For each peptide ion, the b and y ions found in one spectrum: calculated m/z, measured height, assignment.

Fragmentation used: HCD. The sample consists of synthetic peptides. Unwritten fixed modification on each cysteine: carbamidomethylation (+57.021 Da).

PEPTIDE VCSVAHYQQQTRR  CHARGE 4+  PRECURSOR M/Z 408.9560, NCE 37
175.119 / 100% y1
260.106 / 6% b2
280.667 / 3% y4++
331.220 / 4% y2
344.696 / 5% y5++
347.138 / 11% b3
372.860 / 34% y8+++
396.539 / 8% y9+++
408.725 / 39% y6++
432.268 / 3% y3
490.257 / 99% y7++
558.786 / 57% y8++
594.305 / 99% y9++
643.839 / 29% y10++
687.355 / 27% y11++
688.385 / 13% y5
816.443 / 7% y6
979.507 / 7% y7

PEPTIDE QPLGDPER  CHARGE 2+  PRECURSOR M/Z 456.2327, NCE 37
175.119 / 26% y1
226.119 / 1% b2
287.135 / 2% y5++
304.162 / 2% y2
339.203 / 1% b3
343.677 / 1% y6++
392.203 / 1% y7++
396.224 / 1% b4
401.214 / 100% y3
516.241 / 3% y4
573.263 / 16% y5
686.347 / 15% y6
737.346 / 1% b7
783.400 / 1% y7

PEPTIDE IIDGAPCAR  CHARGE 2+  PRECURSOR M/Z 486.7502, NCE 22
175.119 / 1% y1
227.175 / 32% b2
246.156 / 1% y2
252.123 / 1% y4++
342.202 / 6% b3
373.666 / 1% y7++
399.224 / 1% b4
406.187 / 1% y3
430.208 / 4% y8++
470.261 / 5% b5
503.239 / 30% y4
574.277 / 3% y5
631.298 / 15% y6
746.325 / 100% y7
859.409 / 7% y8

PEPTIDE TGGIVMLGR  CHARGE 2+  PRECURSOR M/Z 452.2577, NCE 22
159.076 / 13% b2
175.119 / 2% y1
216.098 / 20% b3
232.140 / 7% y2
288.170 / 2% y5++
329.182 / 28% b4
344.712 / 2% y6++
345.224 / 10% y3
373.223 / 2% y7++
401.734 / 1% y8++
428.250 / 9% b5
476.265 / 42% y4
559.291 / 2% b6
575.333 / 100% y5
672.375 / 1% b7
688.417 / 7% y6
745.439 / 23% y7
802.460 / 9% y8

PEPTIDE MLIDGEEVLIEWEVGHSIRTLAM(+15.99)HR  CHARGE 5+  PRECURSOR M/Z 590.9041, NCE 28
175.119 / 4% y1
245.132 / 12% b2
473.243 / 5% b4
550.803 / 9% y9++
570.295 / 47% y14+++
613.309 / 44% y15+++
619.333 / 6% y10++
647.844 / 20% y11++
651.004 / 100% y16+++
659.307 / 11% b6
688.698 / 61% y17+++
697.378 / 24% y12++
721.721 / 21% y18+++
761.899 / 21% y13++
764.735 / 13% y19+++
788.349 / 37% b7
826.757 / 10% y21+++
854.939 / 34% y14++
865.099 / 11% y22+++
887.418 / 28% b8
919.460 / 22% y15++
976.002 / 6% y16++
1000.502 / 5% b9

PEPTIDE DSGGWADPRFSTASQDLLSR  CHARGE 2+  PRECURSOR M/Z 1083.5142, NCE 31
175.119 / 2% y1
262.151 / 1% y2
317.109 / 1% b4
375.235 / 1% y3
488.319 / 5% y4
503.188 / 1% b5
574.226 / 1% b6
603.346 / 1% y5
689.253 / 1% b7
739.392 / 100% y13++
782.345 / 1% b15++
796.905 / 1% y14++
818.437 / 1% y7
839.858 / 1% b16++
889.474 / 1% y8
953.974 / 1% y17++
982.485 / 1% y18++
1026.001 / 5% y19++
1077.553 / 1% y10
1224.622 / 1% y11
1563.682 / 1% b15
1678.709 / 1% b16

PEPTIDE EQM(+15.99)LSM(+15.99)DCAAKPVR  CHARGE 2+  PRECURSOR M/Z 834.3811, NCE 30
175.119 / 23% y1
258.108 / 16% b2
371.240 / 100% y3
405.144 / 23% b3
499.335 / 28% y4
570.372 / 12% y5
575.771 / 9% y10++
641.409 / 8% y6
705.831 / 25% y12++
801.440 / 25% y7
916.467 / 25% y8
1063.502 / 20% y9
1150.534 / 43% y10
1263.618 / 18% y11

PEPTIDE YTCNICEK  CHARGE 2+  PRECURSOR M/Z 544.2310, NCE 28
147.113 / 52% y1
265.118 / 42% b2
412.175 / 23% y6++
436.186 / 30% y3
462.699 / 28% y7++
549.270 / 13% y4
663.313 / 42% y5
823.344 / 100% y6
924.391 / 46% y7

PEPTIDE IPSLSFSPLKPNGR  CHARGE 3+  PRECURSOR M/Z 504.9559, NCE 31
211.144 / 9% b2
222.122 / 4% y4++
286.169 / 2% y5++
298.176 / 8% b3
346.183 / 2% y3
391.238 / 17% y7++
434.754 / 13% y8++
443.236 / 62% y4
508.288 / 11% y9++
551.804 / 45% y10++
571.331 / 14% y5
608.346 / 46% y11++
651.862 / 100% y12++
684.415 / 5% y6
700.388 / 58% y13++
732.393 / 3% b7
781.468 / 36% y7
829.445 / 3% b8
868.500 / 16% y8
942.529 / 1% b9
1015.568 / 7% y9
1102.600 / 11% y10
1302.716 / 1% y12

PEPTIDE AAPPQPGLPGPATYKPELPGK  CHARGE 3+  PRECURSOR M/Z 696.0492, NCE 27
143.081 / 3% b2
147.113 / 7% y1
204.134 / 5% y2
240.134 / 13% b3
301.187 / 47% y3
337.187 / 3% b4
384.734 / 3% y7++
414.271 / 10% y4
465.246 / 11% b5
516.790 / 9% y9++
600.835 / 7% y11++
619.320 / 3% b7
640.366 / 40% y6
677.872 / 48% y13++
732.404 / 5% b8
734.414 / 4% y14++
762.925 / 5% y15++
768.461 / 7% y7
811.451 / 100% y16++
875.480 / 6% y17++
924.007 / 37% y18++
931.525 / 8% y8
972.533 / 10% y19++
1032.572 / 8% y9
1054.568 / 7% b12
1354.737 / 7% y13